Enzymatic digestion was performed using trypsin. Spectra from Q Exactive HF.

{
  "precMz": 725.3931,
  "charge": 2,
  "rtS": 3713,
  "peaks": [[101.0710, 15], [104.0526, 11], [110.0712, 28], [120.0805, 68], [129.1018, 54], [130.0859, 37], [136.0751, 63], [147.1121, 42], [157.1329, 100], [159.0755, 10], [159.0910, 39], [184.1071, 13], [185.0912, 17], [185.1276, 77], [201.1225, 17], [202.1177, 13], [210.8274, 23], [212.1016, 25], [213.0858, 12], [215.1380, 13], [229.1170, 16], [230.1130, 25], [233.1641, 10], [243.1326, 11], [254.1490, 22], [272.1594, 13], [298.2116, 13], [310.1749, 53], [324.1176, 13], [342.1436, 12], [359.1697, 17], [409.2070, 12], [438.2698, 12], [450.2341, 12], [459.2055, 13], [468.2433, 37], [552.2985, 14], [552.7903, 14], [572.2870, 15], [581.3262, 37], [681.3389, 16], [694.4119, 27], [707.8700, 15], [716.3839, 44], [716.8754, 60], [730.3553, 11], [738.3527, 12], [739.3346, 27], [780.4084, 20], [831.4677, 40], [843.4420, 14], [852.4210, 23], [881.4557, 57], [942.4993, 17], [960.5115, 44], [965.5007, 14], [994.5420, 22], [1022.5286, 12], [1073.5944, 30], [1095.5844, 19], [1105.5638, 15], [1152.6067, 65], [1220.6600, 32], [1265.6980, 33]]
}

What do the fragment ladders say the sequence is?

The precursor ion (m/z 725.3931, charge 2+) has a neutral mass of 1448.772 Da.

y series | from C-terminus | start H2O + H+ (19.018):
y1 147.1121: +128.0943 = K
y2 310.1749: +163.0628 = Y
y4 468.2433: +158.0684 = a gap that fits A + S, or G + T (order open)
y5 581.3262: +113.0829 = L/I
y6 694.4119: +113.0857 = L/I
y7 831.4677: +137.0558 = H
y8 960.5115: +129.0438 = E
y9 1073.5944: +113.0829 = L/I
y10 1220.6600: +147.0656 = F
End of the y ladder to MH+: 229.12 = a gap that fits Q + T (order open)

Reading, N- to C-terminus: {229.12}FLEHLL{158.0684}YK (unresolved stretches are given as masses). Each L may be isoleucine.

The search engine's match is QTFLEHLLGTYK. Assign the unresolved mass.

Gap 229.12 -> QT (229.106)
Gap 158.0684 -> GT (158.069)
Its calculated mass is 1448.766 Da, and the precursor gives 1448.772.

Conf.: confident
Marked peaks: {"120.0805": "immonium F", "136.0751": "immonium Y", "716.8754": "precursor-NH3 2+", "129.1018": "y1-H2O", "310.1749": "y2", "716.3839": "precursor-H2O 2+", "960.5115": "y8", "147.1121": "y1", "831.4677": "y7", "468.2433": "y4", "130.0859": "y1-NH3", "581.3262": "y5", "1220.6600": "y10", "1073.5944": "y9", "110.0712": "immonium H", "694.4119": "y6", "739.3346": "b6-NH3", "230.1130": "b2", "212.1016": "b2-H2O", "852.4210": "b7-NH3", "254.1490": "internal LGT-H2O", "942.4993": "y8-H2O", "359.1697": "b3-H2O", "101.0710": "a1", "965.5007": "b8-NH3", "215.1380": "internal LE-CO", "202.1177": "a2", "272.1594": "internal LGT", "1022.5286": "b9-NH3", "450.2341": "y4-H2O", "213.0858": "b2-NH3", "738.3527": "b6-H2O", "243.1326": "internal LE", "159.0755": "internal GT"}